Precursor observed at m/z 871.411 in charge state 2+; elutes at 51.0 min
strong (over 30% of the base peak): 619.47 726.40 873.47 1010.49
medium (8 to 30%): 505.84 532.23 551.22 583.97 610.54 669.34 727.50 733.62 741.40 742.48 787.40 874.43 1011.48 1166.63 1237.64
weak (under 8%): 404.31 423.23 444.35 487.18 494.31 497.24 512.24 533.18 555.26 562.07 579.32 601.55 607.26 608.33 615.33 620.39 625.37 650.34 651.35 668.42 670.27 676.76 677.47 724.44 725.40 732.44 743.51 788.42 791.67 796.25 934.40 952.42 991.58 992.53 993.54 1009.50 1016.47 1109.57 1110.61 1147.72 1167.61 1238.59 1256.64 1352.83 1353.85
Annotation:
m/z 404.31: y3
m/z 532.23: y4
m/z 669.34: y5
m/z 726.40: y6
m/z 873.47: y7
m/z 1010.49: y8
m/z 505.84: y8 2+
m/z 1109.57: y9
m/z 555.26: y9 2+
m/z 1166.63: y10
m/z 583.97: y10 2+
m/z 1237.64: y11
m/z 619.47: y11 2+
m/z 733.62: y13 2+
m/z 732.44: b7
m/z 1016.47: b9
m/z 992.53: y8-H2O
m/z 610.54: y11-H2O 2+
m/z 487.18: b4-H2O
m/z 615.33: b6-H2O
m/z 533.18: y4 M+1
m/z 670.27: y5 M+1
m/z 727.50: y6 M+1
m/z 874.43: y7 M+1
m/z 1011.48: y8 M+1
m/z 1110.61: y9 M+1
m/z 1167.61: y10 M+1
m/z 1238.59: y11 M+1
Putative peptide: EM[Oxidation]LDAGVHFGHQTQR (prob. 99%)
Formula: C73H112N24O24S
Monoisotopic mass: 1740.8002 Da
Backbone bonds with an ion: 10 of 14
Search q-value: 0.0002
Protein match: Small ribosomal subunit protein uS2 (rpsB, Q6MGY6)
Position in protein: 8-22
Organism: Bdellovibrio bacteriovorus
Measured neutral mass: 1740.807 Da

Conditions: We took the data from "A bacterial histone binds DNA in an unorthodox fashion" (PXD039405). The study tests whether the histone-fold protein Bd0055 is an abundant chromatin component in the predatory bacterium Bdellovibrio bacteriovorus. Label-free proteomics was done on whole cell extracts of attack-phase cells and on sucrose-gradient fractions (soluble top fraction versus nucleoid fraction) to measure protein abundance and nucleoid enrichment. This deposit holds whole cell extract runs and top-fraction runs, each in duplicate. The sample: organism: Bdellovibrio bacteriovorus; material: cells; extract: sucrose gradient top fraction (soluble cytosolic proteins); method: LTQ Orbitrap Velos, CID, 120 min stepped gradient. Digestion was done with trypsin. Fragmentation type: CID. Fragment tolerance: 0.5 m/z.